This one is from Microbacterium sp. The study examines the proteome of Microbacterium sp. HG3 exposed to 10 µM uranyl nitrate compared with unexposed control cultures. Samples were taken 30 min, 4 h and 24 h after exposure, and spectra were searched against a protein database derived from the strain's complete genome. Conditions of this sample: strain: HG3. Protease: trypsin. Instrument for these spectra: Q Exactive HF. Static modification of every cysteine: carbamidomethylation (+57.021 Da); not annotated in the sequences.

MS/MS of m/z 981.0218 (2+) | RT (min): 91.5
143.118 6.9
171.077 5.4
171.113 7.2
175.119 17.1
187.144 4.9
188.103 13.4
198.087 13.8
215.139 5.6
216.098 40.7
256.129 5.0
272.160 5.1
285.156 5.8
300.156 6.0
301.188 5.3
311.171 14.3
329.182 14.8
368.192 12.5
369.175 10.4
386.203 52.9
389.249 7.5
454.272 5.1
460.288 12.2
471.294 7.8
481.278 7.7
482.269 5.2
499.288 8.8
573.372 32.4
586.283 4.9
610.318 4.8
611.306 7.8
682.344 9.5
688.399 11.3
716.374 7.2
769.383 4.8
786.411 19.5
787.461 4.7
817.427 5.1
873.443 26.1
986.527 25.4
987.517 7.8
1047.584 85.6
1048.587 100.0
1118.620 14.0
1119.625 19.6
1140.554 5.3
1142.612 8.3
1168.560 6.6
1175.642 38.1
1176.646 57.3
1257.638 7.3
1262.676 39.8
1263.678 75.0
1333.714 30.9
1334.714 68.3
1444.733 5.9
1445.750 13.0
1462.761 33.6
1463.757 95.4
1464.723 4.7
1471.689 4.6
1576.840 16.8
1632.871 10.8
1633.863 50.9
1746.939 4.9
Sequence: NTLGIEASGAPYVDLATLR - 99%
Elemental formula: C86H141N23O29 | Precursor mass error: +1.3 ppm | Explained intensity: 55% | Measured neutral mass: 1960.029 Da | Residues whose order the peaks leave open: N1-T2, P11-Y12, T17-L18
Fragment annotation: {"143.12": "internal LG-28", "171.11": "internal LG", "175.12": "y1", "187.14": "internal TL-28", "188.10": "a2", "198.09": "b2-18", "215.14": "internal TL", "216.10": "b2", "272.16": "internal TLG", "300.16": "internal GIE", "301.19": "a3", "311.17": "b3-18", "329.18": "b3", "368.19": "b4-18", "369.18": "b4-17", "386.20": "b4", "389.25": "y3", "460.29": "y4", "471.29": "a5", "481.28": "b5-18", "499.29": "b5", "573.37": "y5", "610.32": "b6-18", "611.31": "b6-17", "682.34": "b7-17", "688.40": "y6", "787.46": "y7", "1047.58": "y9", "1048.59": "y9 isotope", "1118.62": "y10", "1175.64": "y11", "1262.68": "y12", "1333.71": "y13", "1444.73": "y14-18", "1462.76": "y14", "1632.87": "y16"}
Likely also present: RMDSLLTSTYSSETLDGVLSPNDTLAR/3 at m/z 981.48, with b6 716.37, y7 786.41, b7 817.43, y8 873.44, y9 986.53, y11 1142.61, b10 1168.56, y12 1257.64